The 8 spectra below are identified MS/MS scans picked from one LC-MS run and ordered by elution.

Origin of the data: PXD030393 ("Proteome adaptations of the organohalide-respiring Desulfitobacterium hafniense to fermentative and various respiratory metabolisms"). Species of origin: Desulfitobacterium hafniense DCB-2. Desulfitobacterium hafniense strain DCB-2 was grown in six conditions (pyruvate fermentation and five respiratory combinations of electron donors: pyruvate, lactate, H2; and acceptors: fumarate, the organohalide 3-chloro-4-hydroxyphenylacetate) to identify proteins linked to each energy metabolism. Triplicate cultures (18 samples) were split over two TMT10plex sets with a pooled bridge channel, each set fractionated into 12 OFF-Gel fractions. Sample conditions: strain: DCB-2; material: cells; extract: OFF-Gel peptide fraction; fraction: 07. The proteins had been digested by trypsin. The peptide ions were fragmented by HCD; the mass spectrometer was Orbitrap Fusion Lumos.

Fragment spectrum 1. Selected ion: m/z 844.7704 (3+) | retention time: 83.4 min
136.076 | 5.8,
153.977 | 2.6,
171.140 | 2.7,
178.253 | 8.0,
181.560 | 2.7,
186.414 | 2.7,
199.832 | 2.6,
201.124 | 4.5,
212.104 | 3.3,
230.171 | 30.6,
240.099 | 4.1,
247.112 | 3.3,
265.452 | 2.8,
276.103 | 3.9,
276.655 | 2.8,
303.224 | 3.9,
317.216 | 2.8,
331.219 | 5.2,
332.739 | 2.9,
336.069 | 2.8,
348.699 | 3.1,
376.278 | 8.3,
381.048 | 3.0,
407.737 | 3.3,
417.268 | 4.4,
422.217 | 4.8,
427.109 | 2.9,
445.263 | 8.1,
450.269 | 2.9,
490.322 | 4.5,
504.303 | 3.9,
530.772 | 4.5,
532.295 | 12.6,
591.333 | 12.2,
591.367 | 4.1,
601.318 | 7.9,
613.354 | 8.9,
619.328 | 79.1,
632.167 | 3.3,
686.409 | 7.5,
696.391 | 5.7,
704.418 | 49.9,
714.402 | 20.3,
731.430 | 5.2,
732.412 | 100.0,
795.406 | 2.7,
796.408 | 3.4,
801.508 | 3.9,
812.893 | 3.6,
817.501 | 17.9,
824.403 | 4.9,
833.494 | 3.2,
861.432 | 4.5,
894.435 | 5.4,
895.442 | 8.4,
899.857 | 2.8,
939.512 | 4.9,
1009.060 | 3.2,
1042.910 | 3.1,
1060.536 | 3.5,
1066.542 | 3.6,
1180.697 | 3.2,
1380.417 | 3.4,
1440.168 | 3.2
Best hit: [+229.1629]-NTPATM[+15.9949]QAYLEQSFNTNK[+229.1629] 90%
Chemical formula: C104[13C]8H176N26[15N]2O36S
Specificity: one end was not made by the enzyme
Fragment assignments: 230.171 = cleaved tag, 714.402 = b5, 613.354 = b4, 376.278 = y1, 445.263 = b2, 686.409 = a5, 136.076 = Y immonium, 696.391 = b5-H2O, 939.512 = y6, 861.432 = b6, 490.322 = y2, 417.268 = a2, 591.367 = y3, 1060.536 = b8

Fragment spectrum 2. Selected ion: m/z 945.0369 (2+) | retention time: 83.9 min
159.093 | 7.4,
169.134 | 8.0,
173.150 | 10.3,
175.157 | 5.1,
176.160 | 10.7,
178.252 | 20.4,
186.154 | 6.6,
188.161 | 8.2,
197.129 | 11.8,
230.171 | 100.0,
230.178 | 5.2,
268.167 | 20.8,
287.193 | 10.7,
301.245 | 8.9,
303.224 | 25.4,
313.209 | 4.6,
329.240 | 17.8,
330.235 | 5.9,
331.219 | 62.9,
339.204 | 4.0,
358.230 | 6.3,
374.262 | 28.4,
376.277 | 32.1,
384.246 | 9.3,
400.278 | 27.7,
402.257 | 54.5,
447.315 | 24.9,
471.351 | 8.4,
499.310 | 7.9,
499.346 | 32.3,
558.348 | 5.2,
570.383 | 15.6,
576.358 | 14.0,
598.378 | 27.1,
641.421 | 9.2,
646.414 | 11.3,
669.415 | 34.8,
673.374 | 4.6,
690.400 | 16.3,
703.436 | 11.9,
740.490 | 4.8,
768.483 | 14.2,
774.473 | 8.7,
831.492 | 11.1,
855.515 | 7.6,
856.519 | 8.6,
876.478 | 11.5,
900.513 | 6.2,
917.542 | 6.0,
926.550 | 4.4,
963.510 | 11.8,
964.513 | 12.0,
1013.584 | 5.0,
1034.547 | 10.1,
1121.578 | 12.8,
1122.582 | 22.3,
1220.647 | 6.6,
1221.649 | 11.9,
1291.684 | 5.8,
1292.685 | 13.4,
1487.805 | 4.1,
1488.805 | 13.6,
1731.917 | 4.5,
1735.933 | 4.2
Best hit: [+229.1629]-TAPVAVSASWNEAK[+229.1629] 99%
Chemical formula: C79[13C]8H139N19[15N]2O25
Specificity: one end was not made by the enzyme
Fragment assignments: 230.171 = cleaved tag, 331.219 = b1, 402.257 = b2, 669.415 = b5, 376.277 = y1, 374.262 = a2, 598.378 = b4, 303.224 = a1, 447.315 = y2, 268.167 = internal APV, 690.400 = y4, 570.383 = a4, 768.483 = b6, 576.358 = y3, 1121.578 = y8, 964.513 = y6 M+1, 197.129 = internal PV, 963.510 = y6, 876.478 = y5, 1034.547 = y7, 384.246 = b2-H2O, 641.421 = a5, 169.134 = internal PV-CO, 499.310 = b3, 855.515 = b7, 159.093 = W immonium, 1220.647 = y9, 1291.684 = y10, 558.348 = y3-H2O, 1013.584 = b9, 740.490 = a6, 673.374 = y4-NH3, 926.550 = b8, 1487.805 = y12, 339.204 = internal APVA

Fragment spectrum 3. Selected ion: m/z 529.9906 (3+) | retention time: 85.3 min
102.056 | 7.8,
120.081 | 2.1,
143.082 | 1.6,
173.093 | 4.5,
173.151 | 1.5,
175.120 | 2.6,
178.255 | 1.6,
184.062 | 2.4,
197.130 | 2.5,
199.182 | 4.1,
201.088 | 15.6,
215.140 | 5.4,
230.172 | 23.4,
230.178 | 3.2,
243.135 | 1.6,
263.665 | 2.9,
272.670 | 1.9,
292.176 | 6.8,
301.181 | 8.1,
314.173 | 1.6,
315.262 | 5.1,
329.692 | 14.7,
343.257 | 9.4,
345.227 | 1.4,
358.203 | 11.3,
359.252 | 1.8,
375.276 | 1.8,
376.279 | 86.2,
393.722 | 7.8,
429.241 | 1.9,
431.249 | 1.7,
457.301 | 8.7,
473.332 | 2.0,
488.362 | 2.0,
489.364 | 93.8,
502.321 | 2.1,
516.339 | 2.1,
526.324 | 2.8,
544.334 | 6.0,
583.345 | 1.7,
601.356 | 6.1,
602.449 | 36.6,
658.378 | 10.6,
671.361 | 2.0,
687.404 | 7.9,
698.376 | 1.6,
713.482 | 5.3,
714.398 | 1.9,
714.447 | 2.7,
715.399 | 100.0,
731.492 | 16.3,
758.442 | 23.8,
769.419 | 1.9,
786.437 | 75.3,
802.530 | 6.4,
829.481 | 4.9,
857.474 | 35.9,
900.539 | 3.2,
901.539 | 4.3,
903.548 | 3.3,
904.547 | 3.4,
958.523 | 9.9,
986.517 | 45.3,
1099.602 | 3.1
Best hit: [+229.1629]-INSGGGAAELLK[+229.1629] 99%
Chemical formula: C64[13C]8H124N16[15N]2O21
Specificity: one end was not made by the enzyme
Fragment assignments: 715.399 = b6, 489.364 = y2, 376.279 = y1, 786.437 = b7, 986.517 = b9, 602.449 = y3, 857.474 = b8, 758.442 = a7, 230.172 = cleaved tag, 731.492 = y4, 201.088 = internal AE, 658.378 = b5, 958.523 = a9, 343.257 = b1, 457.301 = b2, 687.404 = a6, 102.056 = E immonium, 802.530 = y5, 601.356 = b4, 544.334 = b3, 215.140 = internal EL-CO, 713.482 = y4-H2O, 315.262 = a1, 829.481 = a8, 173.093 = internal AE-CO, 1099.602 = b10, 526.324 = b3-H2O, 516.339 = a3, 359.252 = y1-NH3, 583.345 = b4-H2O, 143.082 = internal AA, 698.376 = b6-NH3, 314.173 = internal AEL, 243.135 = internal EL

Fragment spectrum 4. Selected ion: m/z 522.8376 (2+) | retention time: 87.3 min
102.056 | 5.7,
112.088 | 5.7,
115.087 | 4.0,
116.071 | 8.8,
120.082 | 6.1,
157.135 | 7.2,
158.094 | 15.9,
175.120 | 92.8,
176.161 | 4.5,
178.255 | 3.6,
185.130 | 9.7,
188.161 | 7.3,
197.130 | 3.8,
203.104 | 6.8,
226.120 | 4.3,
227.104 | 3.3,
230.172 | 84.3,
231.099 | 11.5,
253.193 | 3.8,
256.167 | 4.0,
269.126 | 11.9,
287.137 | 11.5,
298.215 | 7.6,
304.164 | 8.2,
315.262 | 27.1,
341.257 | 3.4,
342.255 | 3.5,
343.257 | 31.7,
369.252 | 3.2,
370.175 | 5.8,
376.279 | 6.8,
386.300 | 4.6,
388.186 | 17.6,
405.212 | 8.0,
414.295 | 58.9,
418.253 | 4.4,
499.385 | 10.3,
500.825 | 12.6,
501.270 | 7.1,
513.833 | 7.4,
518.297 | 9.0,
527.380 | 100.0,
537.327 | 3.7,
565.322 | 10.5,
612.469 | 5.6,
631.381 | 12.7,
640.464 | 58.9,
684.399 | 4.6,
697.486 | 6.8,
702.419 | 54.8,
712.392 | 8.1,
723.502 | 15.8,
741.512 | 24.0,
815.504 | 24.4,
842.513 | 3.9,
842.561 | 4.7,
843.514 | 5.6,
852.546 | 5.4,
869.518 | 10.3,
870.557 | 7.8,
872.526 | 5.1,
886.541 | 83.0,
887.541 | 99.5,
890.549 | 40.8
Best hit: [+229.1629]-IALLTER 99%
Chemical formula: C44[13C]4H86N11[15N]O13
Specificity: one end was not made by the enzyme
Fragment assignments: 527.380 = b3, 175.120 = y1, 230.172 = cleaved tag, 640.464 = b4, 414.295 = b2, 702.419 = y6, 343.257 = b1, 315.262 = a1, 741.512 = b5, 388.186 = y3-NH3, 158.094 = y1-NH3, 723.502 = b5-H2O, 631.381 = y5, 287.137 = y2-NH3, 231.099 = internal TE, 499.385 = a3, 185.130 = internal AL, 518.297 = y4, 304.164 = y2, 405.212 = y3, 870.557 = b6, 298.215 = internal ALL, 513.833 = prec-H2O 2+, 157.135 = internal AL-CO, 501.270 = y4-NH3, 203.104 = internal TE-CO, 112.088 = R-NH3 immonium, 102.056 = E immonium, 612.469 = a4, 852.546 = b6-H2O, 842.561 = a6, 386.300 = a2

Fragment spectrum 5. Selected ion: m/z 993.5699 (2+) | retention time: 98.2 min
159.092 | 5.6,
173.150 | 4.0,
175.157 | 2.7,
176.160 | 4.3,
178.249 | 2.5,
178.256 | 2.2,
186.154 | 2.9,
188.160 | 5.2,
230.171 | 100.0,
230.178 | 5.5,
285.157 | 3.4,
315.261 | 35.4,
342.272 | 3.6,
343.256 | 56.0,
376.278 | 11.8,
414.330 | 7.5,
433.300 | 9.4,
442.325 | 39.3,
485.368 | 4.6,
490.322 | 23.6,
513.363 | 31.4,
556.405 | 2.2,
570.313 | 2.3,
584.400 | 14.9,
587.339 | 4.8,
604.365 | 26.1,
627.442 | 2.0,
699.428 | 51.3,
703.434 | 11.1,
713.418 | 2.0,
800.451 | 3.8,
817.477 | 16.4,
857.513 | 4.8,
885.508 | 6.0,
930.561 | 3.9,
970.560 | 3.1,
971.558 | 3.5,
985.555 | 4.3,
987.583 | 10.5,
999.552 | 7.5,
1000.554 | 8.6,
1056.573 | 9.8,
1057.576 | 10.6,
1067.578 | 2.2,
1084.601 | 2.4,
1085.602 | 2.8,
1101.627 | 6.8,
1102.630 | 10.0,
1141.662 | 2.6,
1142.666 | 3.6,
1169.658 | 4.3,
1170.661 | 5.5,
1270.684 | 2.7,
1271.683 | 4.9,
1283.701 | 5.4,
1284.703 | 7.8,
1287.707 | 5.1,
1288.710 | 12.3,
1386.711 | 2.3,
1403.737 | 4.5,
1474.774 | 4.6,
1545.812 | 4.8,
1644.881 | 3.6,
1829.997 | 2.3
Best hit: [+229.1629]-IVAADWNGLNVNGGK[+229.1629] 99%
Chemical formula: C83[13C]8H146N22[15N]2O25
Specificity: one end was not made by the enzyme
Fragment assignments: 230.171 = cleaved tag, 343.256 = b1, 699.428 = b5, 442.325 = b2, 315.261 = a1, 513.363 = b3, 604.365 = y4, 490.322 = y3, 817.477 = y6, 584.400 = b4, 376.278 = y1, 703.434 = y5, 1057.576 = b8 M+1, 987.583 = y8, 1056.573 = b8, 433.300 = y2, 1000.554 = b7 M+1, 1284.703 = b10 M+1, 414.330 = a2, 999.552 = b7, 1101.627 = y9, 885.508 = b6, 159.092 = W immonium, 1170.661 = b9 M+1, 1283.701 = b10, 1287.707 = y10, 587.339 = y4-NH3, 857.513 = a6, 485.368 = a3, 1169.658 = b9, 930.561 = y7, 800.451 = y6-NH3, 1142.666 = a9 M+1, 971.558 = a7, 285.157 = internal NGL, 970.560 = y8-NH3, 1085.602 = y9-NH3 M+1, 1270.684 = y10-NH3, 1141.662 = a9, 1084.601 = y9-NH3, 556.405 = a4

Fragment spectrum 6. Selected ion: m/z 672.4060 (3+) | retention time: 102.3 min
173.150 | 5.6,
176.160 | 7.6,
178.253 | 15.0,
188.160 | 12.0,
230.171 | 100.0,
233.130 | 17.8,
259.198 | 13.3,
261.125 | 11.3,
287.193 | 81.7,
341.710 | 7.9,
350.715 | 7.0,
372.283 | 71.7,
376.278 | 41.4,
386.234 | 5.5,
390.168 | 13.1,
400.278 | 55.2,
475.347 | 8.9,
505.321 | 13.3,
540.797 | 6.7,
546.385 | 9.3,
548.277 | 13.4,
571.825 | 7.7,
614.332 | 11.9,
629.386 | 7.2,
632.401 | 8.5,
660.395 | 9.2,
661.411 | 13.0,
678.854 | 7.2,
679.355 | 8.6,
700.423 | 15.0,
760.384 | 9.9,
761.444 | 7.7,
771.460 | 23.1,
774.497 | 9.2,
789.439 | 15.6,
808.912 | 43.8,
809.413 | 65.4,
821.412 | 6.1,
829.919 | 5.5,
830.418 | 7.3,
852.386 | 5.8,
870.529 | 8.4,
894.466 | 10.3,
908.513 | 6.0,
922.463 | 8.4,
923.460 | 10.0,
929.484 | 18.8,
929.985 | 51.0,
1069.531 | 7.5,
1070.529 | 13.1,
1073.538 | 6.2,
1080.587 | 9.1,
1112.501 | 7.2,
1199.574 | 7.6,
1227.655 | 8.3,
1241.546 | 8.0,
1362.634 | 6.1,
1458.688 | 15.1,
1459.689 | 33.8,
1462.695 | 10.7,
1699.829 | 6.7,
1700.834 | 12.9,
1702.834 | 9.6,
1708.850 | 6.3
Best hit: [+229.1629]-ALGGTAAVSNAVIDAVK[+229.1629] 90%
Chemical formula: C83[13C]8H157N21[15N]2O27
Specificity: one end was not made by the enzyme
Fragment assignments: 230.171 = cleaved tag, 376.278 = y1, 771.460 = b7, 700.423 = b6, 661.411 = y4, 546.385 = y3, 774.497 = y5, 475.347 = y2, 870.529 = b8, 629.386 = b5

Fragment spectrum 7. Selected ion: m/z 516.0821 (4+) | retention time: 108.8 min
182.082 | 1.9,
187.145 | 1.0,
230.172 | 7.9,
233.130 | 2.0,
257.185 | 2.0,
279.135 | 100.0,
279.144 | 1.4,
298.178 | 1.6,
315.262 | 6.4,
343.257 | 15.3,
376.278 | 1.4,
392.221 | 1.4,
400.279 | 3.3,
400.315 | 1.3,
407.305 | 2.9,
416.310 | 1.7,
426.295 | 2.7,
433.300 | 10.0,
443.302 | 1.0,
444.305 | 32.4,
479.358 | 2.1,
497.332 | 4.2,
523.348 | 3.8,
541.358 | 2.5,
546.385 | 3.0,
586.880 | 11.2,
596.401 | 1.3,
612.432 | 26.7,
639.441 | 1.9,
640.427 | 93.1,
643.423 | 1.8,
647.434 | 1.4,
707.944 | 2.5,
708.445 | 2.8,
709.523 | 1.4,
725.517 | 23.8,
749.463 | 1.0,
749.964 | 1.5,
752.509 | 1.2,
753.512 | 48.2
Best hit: [+229.1629]-ILK[+229.1629]PFDLETLGK[+229.1629] 90%
Chemical formula: C89[13C]12H168N17[15N]3O24
Specificity: one end was not made by the enzyme
Fragment assignments: 343.257 = b1, 586.880 = b6 2+, 433.300 = y2, 230.172 = cleaved tag, 315.262 = a1, 546.385 = y3, 407.305 = b3 2+, 708.445 = b8 2+ M+1, 707.944 = b8 2+, 643.423 = b7 2+, 749.964 = b9-H2O 2+ M+1, 376.278 = y1, 647.434 = y4, 749.463 = b9-H2O 2+

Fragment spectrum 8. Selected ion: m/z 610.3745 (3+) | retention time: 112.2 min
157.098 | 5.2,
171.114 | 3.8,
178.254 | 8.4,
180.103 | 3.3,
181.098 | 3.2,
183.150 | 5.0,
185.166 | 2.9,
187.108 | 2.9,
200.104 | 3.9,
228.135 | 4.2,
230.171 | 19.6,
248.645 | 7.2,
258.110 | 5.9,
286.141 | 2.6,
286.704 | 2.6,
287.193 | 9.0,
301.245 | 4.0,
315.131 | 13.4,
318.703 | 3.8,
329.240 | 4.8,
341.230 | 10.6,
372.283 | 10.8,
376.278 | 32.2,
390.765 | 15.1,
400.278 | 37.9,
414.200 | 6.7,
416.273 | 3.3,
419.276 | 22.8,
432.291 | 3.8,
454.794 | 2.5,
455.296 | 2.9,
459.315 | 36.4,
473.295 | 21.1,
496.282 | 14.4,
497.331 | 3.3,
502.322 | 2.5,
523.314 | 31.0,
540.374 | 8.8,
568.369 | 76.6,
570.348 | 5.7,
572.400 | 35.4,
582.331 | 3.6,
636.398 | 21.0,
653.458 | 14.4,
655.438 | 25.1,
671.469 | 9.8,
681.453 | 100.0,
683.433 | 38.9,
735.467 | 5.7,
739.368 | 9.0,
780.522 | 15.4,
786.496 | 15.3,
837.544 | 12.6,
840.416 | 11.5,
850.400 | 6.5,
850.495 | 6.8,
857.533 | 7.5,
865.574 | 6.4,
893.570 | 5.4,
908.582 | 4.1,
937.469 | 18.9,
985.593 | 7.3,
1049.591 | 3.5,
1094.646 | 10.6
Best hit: [+229.1629]-GIPAIVGAADVLM[+15.9949]K[+229.1629] 99%
Chemical formula: C77[13C]8H147N17[15N]2O22S
Specificity: one end was not made by the enzyme
Fragment assignments: 681.453 = b5, 568.369 = b4, 400.278 = b2, 459.315 = y2-CH4SO, 572.400 = y3-CH4SO, 376.278 = y1, 523.314 = y2, 636.398 = y3, 230.171 = cleaved tag, 780.522 = b6, 786.496 = y5-CH4SO, 653.458 = a5, 315.131 = internal GAAD, 837.544 = b7, 372.283 = a2, 1094.646 = b10, 671.469 = y4-CH4SO, 287.193 = b1, 540.374 = a4, 857.533 = y6-CH4SO, 985.593 = y8-CH4SO, 850.495 = y5, 258.110 = internal AAD, 735.467 = y4, 157.098 = internal VG, 228.135 = internal VGA, 908.582 = b8, 200.104 = internal GAA, 318.703 = y3 2+, 1049.591 = y8, 497.331 = b3, 286.704 = y3-CH4SO 2+, 286.141 = internal ADV